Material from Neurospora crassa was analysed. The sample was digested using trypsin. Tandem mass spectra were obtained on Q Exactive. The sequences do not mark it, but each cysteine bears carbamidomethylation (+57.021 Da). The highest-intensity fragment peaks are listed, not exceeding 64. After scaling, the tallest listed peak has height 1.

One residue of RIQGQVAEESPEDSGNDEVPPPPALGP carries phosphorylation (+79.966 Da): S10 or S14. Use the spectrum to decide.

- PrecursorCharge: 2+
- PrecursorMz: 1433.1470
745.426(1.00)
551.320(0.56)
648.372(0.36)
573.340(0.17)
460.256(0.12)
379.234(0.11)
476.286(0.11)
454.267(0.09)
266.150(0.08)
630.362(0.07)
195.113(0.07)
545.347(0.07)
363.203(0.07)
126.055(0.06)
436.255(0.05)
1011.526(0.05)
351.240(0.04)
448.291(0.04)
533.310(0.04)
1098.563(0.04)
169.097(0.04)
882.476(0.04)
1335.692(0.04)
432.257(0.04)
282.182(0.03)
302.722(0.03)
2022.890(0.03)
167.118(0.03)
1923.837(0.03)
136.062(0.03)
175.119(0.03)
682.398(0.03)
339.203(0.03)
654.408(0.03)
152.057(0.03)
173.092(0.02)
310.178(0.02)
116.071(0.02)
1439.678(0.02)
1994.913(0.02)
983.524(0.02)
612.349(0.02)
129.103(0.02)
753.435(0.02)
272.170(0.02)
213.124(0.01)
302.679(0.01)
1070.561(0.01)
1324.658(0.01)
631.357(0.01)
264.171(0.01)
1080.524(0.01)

S14 carries the modification: RIQGQVAEESPEDS[+79.9663]GNDEVPPPPALGP. Evidence: b10 at 1098.563, b12 at 1324.658 and b13 at 1439.678. Fits S14. Does not fit S10.

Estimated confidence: 0.99
Assigned peaks: y1 at 116.071 | int(PP-CO) at 167.118 | int(PA) at 169.097 | y2 at 173.092 | int(PP) at 195.113 | int(PPA) at 266.150 | int(PAL) at 282.182 | y4-H2O at 339.203 | int(PPPA) at 363.203 | int(PPAL) at 379.234 | int(PPALG) at 436.255 | y5 at 454.267 | int(PPPPA) at 460.256 | int(PPPAL) at 476.286 | int(PPPALG) at 533.310 | y6 at 551.320 | int(PPPPAL) at 573.340 | y7 at 648.372 | a6 at 654.408 | b6 at 682.398 | y8 at 745.426 | b7 at 753.435 | b8 at 882.476 | a9 at 983.524 | b9 at 1011.526 | y11-H2O at 1070.561 | b10 at 1098.563 | b12 at 1324.658 | b13 at 1439.678 | b18-H3PO4 at 1923.837 | b19-H3PO4 at 2022.890